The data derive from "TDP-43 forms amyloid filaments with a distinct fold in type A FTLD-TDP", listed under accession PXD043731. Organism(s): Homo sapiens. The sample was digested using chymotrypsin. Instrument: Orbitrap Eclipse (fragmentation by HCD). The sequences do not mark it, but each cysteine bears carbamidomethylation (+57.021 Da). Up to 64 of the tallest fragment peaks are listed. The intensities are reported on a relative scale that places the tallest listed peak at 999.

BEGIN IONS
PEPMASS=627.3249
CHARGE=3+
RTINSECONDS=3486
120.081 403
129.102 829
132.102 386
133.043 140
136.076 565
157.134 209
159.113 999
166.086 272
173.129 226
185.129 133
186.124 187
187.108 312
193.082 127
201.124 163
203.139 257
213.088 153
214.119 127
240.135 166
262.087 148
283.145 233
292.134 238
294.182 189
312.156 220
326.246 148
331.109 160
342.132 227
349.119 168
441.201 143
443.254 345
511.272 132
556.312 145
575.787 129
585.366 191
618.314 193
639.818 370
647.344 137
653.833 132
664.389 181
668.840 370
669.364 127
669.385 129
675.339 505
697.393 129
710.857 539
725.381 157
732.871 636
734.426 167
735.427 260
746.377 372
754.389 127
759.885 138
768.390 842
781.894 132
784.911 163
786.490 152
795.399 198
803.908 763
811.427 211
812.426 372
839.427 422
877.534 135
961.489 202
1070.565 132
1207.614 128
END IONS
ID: SVNGIDLRGASHEQAAAAL
ID confidence: 99%
Chemical formula: C78H130N26O28
Calculated monoisotopic mass: 1878.9548 Da
Share of listed intensity explained: 37%
Bonds covered: 9 of 18
Protein's organism: Homo sapiens
Stretches of unproven order: S1-V2, N3-S11
What each peak is: y1 at 132.102, a2 at 159.113, y2-H2O at 185.129, b2 at 187.108, y2 at 203.139, internal AAA at 214.119, b3-H2O at 283.145, b13(2+) at 668.840, b14(2+) at 732.871, b15-NH3(2+) at 759.885, b15(2+) at 768.390, y16-NH3(2+) at 781.894, b16-NH3(2+) at 795.399, b16(2+) at 803.908, b17(2+) at 839.427, b11 at 1070.565, b12 at 1207.614